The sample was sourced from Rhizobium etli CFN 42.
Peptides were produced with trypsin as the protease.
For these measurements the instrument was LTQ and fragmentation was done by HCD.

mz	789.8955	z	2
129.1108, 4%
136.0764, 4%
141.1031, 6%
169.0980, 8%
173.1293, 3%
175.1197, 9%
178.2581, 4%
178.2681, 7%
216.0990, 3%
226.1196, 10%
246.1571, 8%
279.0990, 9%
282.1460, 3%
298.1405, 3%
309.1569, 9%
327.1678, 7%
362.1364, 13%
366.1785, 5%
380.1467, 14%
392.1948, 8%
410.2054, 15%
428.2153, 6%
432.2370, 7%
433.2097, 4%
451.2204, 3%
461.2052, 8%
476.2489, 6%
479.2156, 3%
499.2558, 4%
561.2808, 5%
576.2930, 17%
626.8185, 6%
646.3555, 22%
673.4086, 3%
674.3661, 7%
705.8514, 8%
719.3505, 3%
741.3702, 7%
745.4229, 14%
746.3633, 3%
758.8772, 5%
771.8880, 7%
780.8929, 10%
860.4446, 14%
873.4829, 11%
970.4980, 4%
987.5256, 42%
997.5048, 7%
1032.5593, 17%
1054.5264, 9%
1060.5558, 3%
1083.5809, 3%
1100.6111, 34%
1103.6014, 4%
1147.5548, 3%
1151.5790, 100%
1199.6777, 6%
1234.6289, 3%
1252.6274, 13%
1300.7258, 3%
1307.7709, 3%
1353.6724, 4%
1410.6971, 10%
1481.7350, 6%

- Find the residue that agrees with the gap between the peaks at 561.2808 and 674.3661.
  They sit 113.0853 apart, and that matches leucine or isoleucine (L/I) (residue mass 113.0841).

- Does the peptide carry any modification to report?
  None to report.

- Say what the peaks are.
  175.1197 (y1 +R), 246.1571 (y2 +A), 432.2370 (y3 +W), 561.2808 (y4 +E), 674.3661 (y5 +L), 860.4446 (y6 +W), 997.5048 (y7 +H), 499.2558 (y7²⁺), 1054.5264 (y8 +G), 1151.5790 (y9 +P), 576.2930 (y9²⁺), 1252.6274 (y10 +T), 626.8185 (y10²⁺), 1353.6724 (y11 +T), 1410.6971 (y12 +G), 705.8514 (y12²⁺), 1481.7350 (y13 +A), 741.3702 (y13²⁺), 169.0980 (b2 +PA), 226.1196 (b3 +G), 327.1678 (b4 +T), 428.2153 (b5 +T), 719.3505 (b8 +PGH), 1147.5548 (b11 +WLE), 309.1569 (b4-H2O), 410.2054 (b5-H2O), 141.1031 (a2), 780.8929 (prec-H2O²⁺)

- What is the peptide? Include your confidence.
  PAGTTPGHWLEWAR
Posterior probability: 0.99

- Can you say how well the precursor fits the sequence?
  A theoretical m/z of 789.8942 puts the error at +1.6 ppm.

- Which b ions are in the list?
  b2, b3, b4, b5, b8 and b11.